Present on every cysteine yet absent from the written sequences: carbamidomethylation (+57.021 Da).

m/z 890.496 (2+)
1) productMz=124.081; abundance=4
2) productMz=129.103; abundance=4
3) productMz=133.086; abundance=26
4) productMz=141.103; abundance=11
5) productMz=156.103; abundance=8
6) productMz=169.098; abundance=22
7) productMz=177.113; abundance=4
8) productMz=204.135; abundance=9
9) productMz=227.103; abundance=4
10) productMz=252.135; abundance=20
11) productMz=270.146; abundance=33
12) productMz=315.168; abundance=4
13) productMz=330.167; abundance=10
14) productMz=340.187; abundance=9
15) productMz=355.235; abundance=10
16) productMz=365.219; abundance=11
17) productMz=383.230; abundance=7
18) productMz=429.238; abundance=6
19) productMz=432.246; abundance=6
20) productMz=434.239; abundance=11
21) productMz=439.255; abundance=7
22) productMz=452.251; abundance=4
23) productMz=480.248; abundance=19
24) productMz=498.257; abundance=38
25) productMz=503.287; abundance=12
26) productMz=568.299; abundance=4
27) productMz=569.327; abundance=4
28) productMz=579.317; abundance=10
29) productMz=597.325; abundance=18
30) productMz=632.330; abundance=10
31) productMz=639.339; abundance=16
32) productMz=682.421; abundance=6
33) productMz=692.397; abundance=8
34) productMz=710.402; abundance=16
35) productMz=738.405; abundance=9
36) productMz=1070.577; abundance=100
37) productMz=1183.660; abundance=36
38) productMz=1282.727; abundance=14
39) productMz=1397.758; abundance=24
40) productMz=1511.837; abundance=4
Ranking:
1. PATIDVLPEIVEAVEGK (0.99)
PTMs: none | Matched intensity: 84% | Cleavages seen: 10 of 16 | From protein: 2-Hydroxyacid oxidase 1 (HAO1, Q9UJM8) | Protein's organism: Homo sapiens | Measured neutral mass: 1778.977 Da | Residues the ladder does not order: P1-A2, P8-V11, V14-E15, G16-K17
Fragment annotation:
| m/z | ion |
|---|---|
| 204.135 | y2 |
| 432.246 | y4 |
| 503.287 | y5 |
| 632.330 | y6 |
| 1070.577 | y10 |
| 1183.660 | y11 |
| 1282.727 | y12 |
| 1397.758 | y13 |
| 169.098 | b2 |
| 270.146 | b3 |
| 383.230 | b4 |
| 498.257 | b5 |
| 597.325 | b6 |
| 129.103 | y1-H2O |
| 315.168 | y3-H2O |
| 252.135 | b3-H2O |
| 365.219 | b4-H2O |
| 480.248 | b5-H2O |
| 579.317 | b6-H2O |
| 692.397 | b7-H2O |
| 141.103 | a2 |
| 355.235 | a4 |
| 569.327 | a6 |
| 227.103 | int PE |
| 330.167 | int TID |
| 340.187 | int LPE |
| 429.238 | int TIDV |
| 439.255 | int VLPE |
| 568.299 | int PEIVE |
| 639.339 | int PEIVEA |

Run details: Derived from Homo sapiens. How were the ions fragmented? By HCD.